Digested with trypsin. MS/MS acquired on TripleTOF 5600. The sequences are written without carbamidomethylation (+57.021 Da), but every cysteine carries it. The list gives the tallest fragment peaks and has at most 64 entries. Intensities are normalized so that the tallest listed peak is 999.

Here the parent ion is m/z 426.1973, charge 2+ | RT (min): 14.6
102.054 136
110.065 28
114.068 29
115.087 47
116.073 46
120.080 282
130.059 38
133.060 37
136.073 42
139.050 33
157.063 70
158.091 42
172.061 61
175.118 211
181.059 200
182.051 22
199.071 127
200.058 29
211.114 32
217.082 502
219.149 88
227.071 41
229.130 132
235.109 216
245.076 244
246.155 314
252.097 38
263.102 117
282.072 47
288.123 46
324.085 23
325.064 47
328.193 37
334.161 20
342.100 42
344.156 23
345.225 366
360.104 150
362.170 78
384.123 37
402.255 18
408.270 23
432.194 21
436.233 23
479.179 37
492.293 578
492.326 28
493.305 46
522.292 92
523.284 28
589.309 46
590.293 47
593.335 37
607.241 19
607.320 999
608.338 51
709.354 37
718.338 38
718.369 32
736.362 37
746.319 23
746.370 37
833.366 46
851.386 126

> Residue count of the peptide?
7 residues long.

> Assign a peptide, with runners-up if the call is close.
DEDFVAR (confidence 0.99)

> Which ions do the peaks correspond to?
102.05 (imm E), 120.08 (imm F), 158.09 (y1-17), 175.12 (y1), 217.08 (a2), 229.13 (y2-17), 235.11 (internal DF-28), 245.08 (b2), 246.16 (y2), 263.10 (internal DF), 345.23 (y3), 360.10 (b3), 362.17 (internal DFV), 492.29 (y4), 493.31 (y4 M+1), 589.31 (y5-18), 590.29 (y5-17), 607.32 (y5), 736.36 (y6), 851.39 (precursor)

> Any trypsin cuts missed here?
No missed cleavages.

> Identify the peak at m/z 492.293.
What appears at m/z 492.293 is y4, namely the last 4 residues (FVAR), charge 1+.

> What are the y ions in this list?
y1, y2, y3, y4, y5 and y6.

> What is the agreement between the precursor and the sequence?
The mass error is -2.4 ppm, as the calculated m/z is 426.1983.